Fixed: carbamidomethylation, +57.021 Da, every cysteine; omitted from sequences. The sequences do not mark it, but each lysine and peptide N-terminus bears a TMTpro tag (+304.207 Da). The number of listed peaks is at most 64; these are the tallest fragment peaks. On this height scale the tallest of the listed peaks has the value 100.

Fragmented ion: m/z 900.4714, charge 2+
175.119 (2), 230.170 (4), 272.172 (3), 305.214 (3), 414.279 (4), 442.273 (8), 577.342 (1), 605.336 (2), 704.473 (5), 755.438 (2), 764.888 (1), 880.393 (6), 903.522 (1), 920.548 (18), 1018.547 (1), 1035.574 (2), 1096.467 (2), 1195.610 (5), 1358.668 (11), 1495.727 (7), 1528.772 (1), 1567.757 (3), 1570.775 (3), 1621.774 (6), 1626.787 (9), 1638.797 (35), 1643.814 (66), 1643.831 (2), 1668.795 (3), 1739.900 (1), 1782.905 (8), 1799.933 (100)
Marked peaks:
175.119: y(1) +R
272.172: y(2) +P
704.473: y(3) +K
920.548: y(5) +SE
1035.574: y(6) +D
1195.610: y(7) +C
1358.668: y(8) +Y
442.273: b(1) +H
605.336: b(2) +Y
880.393: b(4) +CD
1096.467: b(6) +SE
1528.772: b(7) +K
764.888: b(7)^2+
903.522: y(5)-NH3
1018.547: y(6)-NH3
414.279: a(1)
577.342: a(2)
1799.933: prec
305.214: whole tag
Peptide: HYCDSEKPR 0.99
Modified residues: only the fixed ones | Calculated monoisotopic mass: 1798.9281 Da | Error: +0.1 ppm | Bond coverage: 7 of 8 | From protein: Testin (TES, A0A9F2R0M0) | Taxon: Python bivittatus | Observed mass: 1798.928 Da | Order taken from the database: S5-E6

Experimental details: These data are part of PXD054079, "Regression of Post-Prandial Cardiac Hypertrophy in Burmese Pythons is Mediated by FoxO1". The sample analysed here came from Python bivittatus. The sample: material: heart ventricle tissue; mixed: pooled feeding timepoints (TMT multiplex). Digestion of the proteins employed trypsin. The mass spectrometer was Q Exactive HF-X. Fragment m/z values are singly charged equivalents where a charge could be assigned, and as recorded otherwise.